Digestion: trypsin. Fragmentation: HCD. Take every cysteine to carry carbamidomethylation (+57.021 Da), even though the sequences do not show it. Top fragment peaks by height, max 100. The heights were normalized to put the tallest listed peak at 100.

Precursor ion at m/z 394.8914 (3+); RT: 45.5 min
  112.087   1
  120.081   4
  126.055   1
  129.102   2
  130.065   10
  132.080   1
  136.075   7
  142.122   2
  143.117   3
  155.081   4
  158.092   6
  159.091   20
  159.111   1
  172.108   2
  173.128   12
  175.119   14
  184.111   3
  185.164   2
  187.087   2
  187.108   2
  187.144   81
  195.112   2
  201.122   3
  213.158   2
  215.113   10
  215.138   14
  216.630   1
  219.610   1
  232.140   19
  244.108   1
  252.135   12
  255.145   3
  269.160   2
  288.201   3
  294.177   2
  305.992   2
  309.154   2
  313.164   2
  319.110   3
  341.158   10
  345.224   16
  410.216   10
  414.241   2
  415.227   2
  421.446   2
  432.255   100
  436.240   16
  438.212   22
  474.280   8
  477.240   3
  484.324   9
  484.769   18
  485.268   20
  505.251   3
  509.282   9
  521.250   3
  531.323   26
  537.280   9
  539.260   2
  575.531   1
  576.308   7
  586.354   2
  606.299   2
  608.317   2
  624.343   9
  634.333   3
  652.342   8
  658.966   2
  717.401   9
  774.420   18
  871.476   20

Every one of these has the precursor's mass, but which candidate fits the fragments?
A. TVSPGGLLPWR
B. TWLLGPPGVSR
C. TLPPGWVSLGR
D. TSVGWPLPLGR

Answer: C

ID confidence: almost certain
Peaks accounted for: y_4 (432.26), a_2 (187.14), y_5 (531.32), int(PPGW) (438.21), y_8 (871.48), Imm-W (159.09), y_9++ isotope (485.27), y_2 (232.14), y_9++ (484.77), y_7 (774.42), y_3 (345.22), y_8++ (436.24), b_2 (215.14), y_1 (175.12), int(SL-CO) (173.13), int(PPG) (252.14), int(PGW) (341.16), y_2-NH3 (215.11), int(PPGWV) (537.28), y_6 (717.40), b_6 (652.34), y_1-NH3 (158.09), int(PG) (155.08), int(SL) (201.12), b_6-H2O (634.33), int(PP) (195.11), y_4-NH3 (415.23), y_4-H2O (414.24), b_3-H2O (294.18), int(VS) (187.11), Imm-R-NH3 (112.09), int(GW) (244.11), int(VS-CO) (159.11), y_4++ (216.63)